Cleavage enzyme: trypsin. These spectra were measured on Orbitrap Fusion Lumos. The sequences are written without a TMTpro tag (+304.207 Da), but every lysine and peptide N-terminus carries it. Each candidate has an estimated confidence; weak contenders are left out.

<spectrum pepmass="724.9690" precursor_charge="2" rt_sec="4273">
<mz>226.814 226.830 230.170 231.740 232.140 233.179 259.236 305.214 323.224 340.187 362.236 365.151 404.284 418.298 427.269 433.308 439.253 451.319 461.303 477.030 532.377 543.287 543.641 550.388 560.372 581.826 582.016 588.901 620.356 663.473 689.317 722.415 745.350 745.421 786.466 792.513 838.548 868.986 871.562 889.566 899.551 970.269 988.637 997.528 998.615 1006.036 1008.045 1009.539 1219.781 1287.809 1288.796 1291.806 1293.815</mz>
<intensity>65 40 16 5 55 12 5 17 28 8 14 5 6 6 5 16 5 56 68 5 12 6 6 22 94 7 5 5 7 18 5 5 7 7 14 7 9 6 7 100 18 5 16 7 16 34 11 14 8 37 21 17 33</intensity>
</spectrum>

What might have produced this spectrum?
GVVPQ[+0.9840]LVK (99%)

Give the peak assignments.
ion	m/z
cleaved tag	305.214
internal-PQ[+0.9840]L	340.187
b1	362.236
a2	433.308
internal-VPQ[+0.9840]L	439.253
y1	451.319
b2	461.303
a3	532.377
y2	550.388
b3	560.372
y3	663.473
b5	786.466
y4	792.513
y5	889.566
b6	899.551
y6	988.637
b7	998.615